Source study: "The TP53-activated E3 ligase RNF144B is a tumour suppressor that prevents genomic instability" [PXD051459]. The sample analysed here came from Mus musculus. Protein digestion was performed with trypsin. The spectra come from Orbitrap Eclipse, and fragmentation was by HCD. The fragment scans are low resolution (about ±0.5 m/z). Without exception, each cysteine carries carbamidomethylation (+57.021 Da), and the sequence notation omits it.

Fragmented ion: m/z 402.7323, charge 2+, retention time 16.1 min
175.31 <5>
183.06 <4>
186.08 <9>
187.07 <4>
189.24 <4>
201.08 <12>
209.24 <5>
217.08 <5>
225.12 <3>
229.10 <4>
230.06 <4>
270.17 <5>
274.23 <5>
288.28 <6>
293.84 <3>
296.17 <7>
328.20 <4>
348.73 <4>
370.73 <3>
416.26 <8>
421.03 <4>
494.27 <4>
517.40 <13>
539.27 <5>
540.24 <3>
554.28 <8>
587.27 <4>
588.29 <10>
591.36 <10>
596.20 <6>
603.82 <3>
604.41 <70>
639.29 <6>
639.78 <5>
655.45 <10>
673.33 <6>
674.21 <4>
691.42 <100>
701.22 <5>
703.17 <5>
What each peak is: y1+ = 175.31, y3+ = 416.26, y5+ = 604.41, y6+ = 691.42, b2+ = 201.08, y6-H2O+ = 673.33, b2-H2O+ = 183.06, y4+ or b5+ = 517.40
Top hit: LSSTQLR (99%)
PTMs: none; Elemental formula: C33H61N11O12; Monoisotopic mass: 803.4501 Da; Mass error: -0.1 ppm; Bond coverage: 4 of 6; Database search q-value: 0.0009; Taxon: Mus musculus; Stretches of unproven order: S3-T4, Q5-L6